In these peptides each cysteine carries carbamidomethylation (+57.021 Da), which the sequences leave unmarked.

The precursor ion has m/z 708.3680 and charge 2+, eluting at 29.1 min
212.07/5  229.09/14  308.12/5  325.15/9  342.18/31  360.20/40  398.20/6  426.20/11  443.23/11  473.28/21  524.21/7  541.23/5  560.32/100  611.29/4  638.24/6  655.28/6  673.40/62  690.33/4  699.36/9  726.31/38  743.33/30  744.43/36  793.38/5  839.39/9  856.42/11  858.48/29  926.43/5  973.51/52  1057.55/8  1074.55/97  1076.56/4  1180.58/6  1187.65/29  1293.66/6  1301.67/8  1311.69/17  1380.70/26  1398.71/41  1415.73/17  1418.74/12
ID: NNLTDNAISIGQR
Reliability: 99%
Chemical formula: C57H98N20O22
Calculated monoisotopic mass: 1414.7165 Da
Share of listed intensity explained: 80%
Cleavages seen: 10 of 12
Measured neutral mass: 1414.721 Da
Order not fixed by the main ion series: G11-R13
Peaks accounted for: 360.20 y3, 473.28 y4, 560.32 y5, 673.40 y6, 744.43 y7, 858.48 y8, 973.51 y9, 1074.55 y10, 1187.65 y11, 1301.67 y12, 229.09 b2, 342.18 b3, 443.23 b4, 743.33 b7, 856.42 b8, 325.15 b3-NH3, 426.20 b4-NH3, 541.23 b5-NH3, 726.31 b7-NH3, 839.39 b8-NH3, 926.43 b9-NH3, 699.36 parent-H2O++, 1415.73 parent

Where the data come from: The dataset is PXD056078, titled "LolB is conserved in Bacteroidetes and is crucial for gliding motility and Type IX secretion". The analysed material came from Flavobacterium johnsoniae. Membranes pelleted by ultracentrifugation, inner membrane solubilized with N-lauroylsarcosine; FASP trypsin digestion; nanoElute2 60 min gradient, C18 25 cm column; timsTOF Pro PASEF; PEAKS label-free quantification. enzyme=trypsin. Instrument of acquisition: timsTOF Pro.